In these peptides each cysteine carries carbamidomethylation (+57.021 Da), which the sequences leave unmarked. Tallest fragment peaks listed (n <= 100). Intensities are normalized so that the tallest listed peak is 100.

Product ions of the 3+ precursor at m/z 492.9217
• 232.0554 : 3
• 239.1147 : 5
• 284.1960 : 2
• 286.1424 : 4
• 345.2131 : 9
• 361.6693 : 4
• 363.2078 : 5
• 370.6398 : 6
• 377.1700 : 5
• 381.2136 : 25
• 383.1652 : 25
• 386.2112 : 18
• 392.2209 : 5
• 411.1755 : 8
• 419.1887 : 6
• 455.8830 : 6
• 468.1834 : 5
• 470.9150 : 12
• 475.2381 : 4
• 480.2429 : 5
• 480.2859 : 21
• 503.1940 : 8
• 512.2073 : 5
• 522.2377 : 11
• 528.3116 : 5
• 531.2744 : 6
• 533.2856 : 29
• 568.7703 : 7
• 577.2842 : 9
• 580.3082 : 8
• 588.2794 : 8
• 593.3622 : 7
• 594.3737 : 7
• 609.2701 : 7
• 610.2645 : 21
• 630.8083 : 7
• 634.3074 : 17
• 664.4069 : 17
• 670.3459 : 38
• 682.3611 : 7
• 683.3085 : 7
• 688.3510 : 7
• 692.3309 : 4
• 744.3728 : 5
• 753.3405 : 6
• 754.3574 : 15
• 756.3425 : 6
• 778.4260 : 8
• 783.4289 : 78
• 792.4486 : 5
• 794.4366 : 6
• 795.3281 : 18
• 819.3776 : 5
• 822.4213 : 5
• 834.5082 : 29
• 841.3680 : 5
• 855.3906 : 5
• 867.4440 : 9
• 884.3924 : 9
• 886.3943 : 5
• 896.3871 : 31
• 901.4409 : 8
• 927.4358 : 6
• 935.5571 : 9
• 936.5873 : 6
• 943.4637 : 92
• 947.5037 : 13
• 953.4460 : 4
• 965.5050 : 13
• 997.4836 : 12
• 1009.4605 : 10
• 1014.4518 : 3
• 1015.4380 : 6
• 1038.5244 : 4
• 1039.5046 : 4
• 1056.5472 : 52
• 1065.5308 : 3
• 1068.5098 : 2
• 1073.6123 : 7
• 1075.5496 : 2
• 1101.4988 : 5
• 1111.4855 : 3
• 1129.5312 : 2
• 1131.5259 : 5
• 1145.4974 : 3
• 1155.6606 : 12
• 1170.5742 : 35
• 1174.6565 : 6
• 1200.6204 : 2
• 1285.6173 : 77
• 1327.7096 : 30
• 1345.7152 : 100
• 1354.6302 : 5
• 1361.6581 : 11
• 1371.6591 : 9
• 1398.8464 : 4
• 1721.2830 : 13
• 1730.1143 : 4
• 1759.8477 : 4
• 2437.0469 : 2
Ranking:
1. MGDTHTGLALVYAK [high, 99%]
PTMs: none; Chemical formula: C65H105N17O20S; Monoisotopic mass: 1475.7442 Da; Explained intensity: 22%; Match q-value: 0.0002; Species: Homo sapiens; Measured neutral mass: 1475.743 Da
Fragment matches:
y3 +YAK: 381.2136
y4 +V: 480.2859
y5 +L: 593.3622
y6 +A: 664.4069
y8 +GL: 834.5082
y9 +T: 935.5571
y13: 1345.7152
b9: 884.3924
b10 +L: 997.4836
y11-18: 1155.6606
y13-18: 1327.7096
int. ALV: 284.1960

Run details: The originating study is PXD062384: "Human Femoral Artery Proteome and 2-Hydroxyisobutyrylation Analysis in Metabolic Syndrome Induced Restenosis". Sample origin: Homo sapiens. Protease used: trypsin. Spectrometer: timsTOF Pro. The software merged each recognised isotope cluster into one peak at charge 1.